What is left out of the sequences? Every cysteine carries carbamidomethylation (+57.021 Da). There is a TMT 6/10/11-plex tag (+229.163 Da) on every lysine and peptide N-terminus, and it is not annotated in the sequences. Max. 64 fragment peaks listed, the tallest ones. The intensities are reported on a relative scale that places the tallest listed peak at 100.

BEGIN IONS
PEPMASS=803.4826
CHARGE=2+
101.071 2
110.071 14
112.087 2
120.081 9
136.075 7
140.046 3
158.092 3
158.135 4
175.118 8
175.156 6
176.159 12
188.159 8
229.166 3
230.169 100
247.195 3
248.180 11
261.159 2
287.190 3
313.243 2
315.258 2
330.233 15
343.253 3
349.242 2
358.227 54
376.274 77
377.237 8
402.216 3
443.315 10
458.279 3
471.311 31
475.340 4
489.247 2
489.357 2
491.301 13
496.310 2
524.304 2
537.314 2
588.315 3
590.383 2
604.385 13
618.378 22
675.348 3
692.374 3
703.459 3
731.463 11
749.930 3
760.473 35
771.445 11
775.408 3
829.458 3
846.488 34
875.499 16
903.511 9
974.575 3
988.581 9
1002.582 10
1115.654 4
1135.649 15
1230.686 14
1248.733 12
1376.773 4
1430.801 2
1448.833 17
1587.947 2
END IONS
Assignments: {"y1 +K": 376.274, "y2 +D": 491.301, "y3 +L": 604.385, "y4 +V": 703.459, "y5 +G": 760.473, "y6 +D": 875.499, "y7 +I": 988.581, "y8 +F": 1135.649, "y9 +I": 1248.733, "b1 +Q": 358.227, "b2 +I": 471.311, "b3 +F": 618.378, "b4 +I": 731.463, "b5 +D": 846.488, "b6 +G": 903.511, "b7 +V": 1002.582, "b8 +L": 1115.654, "b9 +D": 1230.686, "b5-NH3": 829.458, "a1": 330.233, "a2": 443.315, "a3": 590.383, "int. IF": 261.159, "Imm-Q": 101.071, "Imm-F": 120.081, "intact tag": 230.169}
Peptide call: QIFIDGVLDK, probability 0.99
PTMs: only the fixed ones
Elemental formula: C69[13C]8H126N14[15N]2O20
Theoretical neutral mass: 1604.9543 Da
Mass error: -2.3 ppm
Bonds covered: 9 of 9
Protein: Uncharacterized protein (NEMVEDRAFT_v1g213154, A7SJB9)
Precursor neutral mass: 1604.951 Da

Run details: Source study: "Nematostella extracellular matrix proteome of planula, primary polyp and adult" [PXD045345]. The origin of the sample is Nematostella vectensis. Conditions of this sample: material: decellularized mesoglea (extracellular matrix). The peptides come from proteins digested with trypsin. Measured on Q Exactive.